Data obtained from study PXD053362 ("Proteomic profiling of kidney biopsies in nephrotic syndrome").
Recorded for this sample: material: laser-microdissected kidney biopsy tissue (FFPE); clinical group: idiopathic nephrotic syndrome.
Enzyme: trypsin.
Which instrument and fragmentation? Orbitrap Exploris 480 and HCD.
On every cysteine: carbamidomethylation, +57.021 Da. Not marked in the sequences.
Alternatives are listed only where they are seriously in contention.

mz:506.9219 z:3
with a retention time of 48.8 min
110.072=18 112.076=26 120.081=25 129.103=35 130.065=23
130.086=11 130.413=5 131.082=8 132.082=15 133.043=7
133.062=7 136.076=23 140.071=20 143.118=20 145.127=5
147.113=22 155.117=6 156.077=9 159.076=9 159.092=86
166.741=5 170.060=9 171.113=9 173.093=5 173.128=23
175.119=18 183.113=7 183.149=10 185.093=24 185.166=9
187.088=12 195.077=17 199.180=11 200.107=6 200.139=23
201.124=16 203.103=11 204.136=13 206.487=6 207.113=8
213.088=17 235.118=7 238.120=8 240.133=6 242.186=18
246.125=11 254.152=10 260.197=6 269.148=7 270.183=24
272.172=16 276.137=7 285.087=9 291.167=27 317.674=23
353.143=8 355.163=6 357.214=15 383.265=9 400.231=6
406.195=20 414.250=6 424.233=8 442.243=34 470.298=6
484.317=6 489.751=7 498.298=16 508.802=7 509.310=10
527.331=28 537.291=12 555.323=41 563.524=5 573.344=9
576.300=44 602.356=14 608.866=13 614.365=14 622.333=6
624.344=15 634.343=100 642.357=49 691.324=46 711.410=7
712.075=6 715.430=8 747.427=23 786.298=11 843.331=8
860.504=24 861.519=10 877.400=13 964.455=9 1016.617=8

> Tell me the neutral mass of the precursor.
In daltons, 1517.744, from (m/z − 1.00728) × 3.

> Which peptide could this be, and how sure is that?
RPTSISWDGLDSGK
Certainty: 99%
Alternatives: none close

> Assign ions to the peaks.
y1 at 147.113; y2 at 204.136; y3 at 291.167; y4 at 406.195; y6 at 576.300; y7 at 691.324; y8 at 877.400; y9 at 964.455; b4 at 442.243; b5 at 555.323; b6 at 642.357; y1-H2O at 129.103; y1-NH3 at 130.086; b4-H2O at 424.233; b6-H2O at 624.344; a4 at 414.250; a5 at 527.331; a6 at 614.365; Imm-W at 159.092